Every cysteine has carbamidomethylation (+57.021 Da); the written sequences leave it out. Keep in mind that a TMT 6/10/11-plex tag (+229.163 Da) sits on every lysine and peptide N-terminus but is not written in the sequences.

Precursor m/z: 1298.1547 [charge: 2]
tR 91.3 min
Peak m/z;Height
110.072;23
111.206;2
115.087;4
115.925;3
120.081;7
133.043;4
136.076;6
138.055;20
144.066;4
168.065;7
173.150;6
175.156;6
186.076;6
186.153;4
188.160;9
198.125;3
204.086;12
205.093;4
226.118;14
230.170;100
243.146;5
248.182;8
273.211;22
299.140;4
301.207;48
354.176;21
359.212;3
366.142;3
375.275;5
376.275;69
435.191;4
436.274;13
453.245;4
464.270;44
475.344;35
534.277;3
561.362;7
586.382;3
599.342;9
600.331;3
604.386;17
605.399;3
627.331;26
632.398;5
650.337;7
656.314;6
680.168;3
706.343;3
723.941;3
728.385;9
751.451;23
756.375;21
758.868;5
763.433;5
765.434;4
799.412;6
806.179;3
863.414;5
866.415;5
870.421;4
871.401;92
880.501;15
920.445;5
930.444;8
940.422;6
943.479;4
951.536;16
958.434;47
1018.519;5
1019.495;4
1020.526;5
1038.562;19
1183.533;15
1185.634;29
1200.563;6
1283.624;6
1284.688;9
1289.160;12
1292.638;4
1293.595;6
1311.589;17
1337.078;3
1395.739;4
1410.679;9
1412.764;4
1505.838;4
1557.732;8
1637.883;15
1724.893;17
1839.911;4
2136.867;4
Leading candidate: AYYEDSPQQVFSAEFEVK - confident
PTMs: only the fixed ones; Elemental formula: C114[13C]8H177N23[15N]2O37; Calculated mass: 2594.2946 Da; Precursor error: +0.1 ppm; Protein match: Complement C3 (C3, Q2UVX4); Protein's organism: Bos taurus; Neutral mass: 2594.295 Da
Identified fragments: {"120.081": "Imm-F", "136.076": "Imm-Y", "198.125": "internal PQ-CO", "226.118": "internal PQ", "230.170": "cleaved tag", "273.211": "a(1)", "301.207": "b(1)", "354.176": "internal PQQ", "376.275": "y(1)", "436.274": "a(2)", "453.245": "internal PQQV", "464.270": "b(2)", "475.344": "y(2)", "586.382": "y(3)-H2O", "599.342": "a(3)", "604.386": "y(3)", "627.331": "b(3)", "751.451": "y(4)", "756.375": "b(4)", "871.401": "b(5)", "880.501": "y(5)", "930.444": "a(6)", "940.422": "b(6)-H2O", "951.536": "y(6)", "958.434": "b(6)", "1038.562": "y(7)", "1183.533": "b(8)", "1185.634": "y(8)", "1284.688": "y(9)", "1289.160": "precursor-H2O²⁺", "1293.595": "b(9)-H2O", "1311.589": "b(9)", "1395.739": "y(10)-NH3", "1410.679": "b(10)", "1412.764": "y(10)", "1557.732": "b(11)", "1637.883": "y(12)", "1724.893": "y(13)", "1839.911": "y(14)"}

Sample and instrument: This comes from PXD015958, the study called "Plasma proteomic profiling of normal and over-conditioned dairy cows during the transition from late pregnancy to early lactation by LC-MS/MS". Sample: Bos taurus. Sample conditions: strain: Holstein; material: blood plasma. Digested with trypsin. Mass spectrometer: Q Exactive Plus.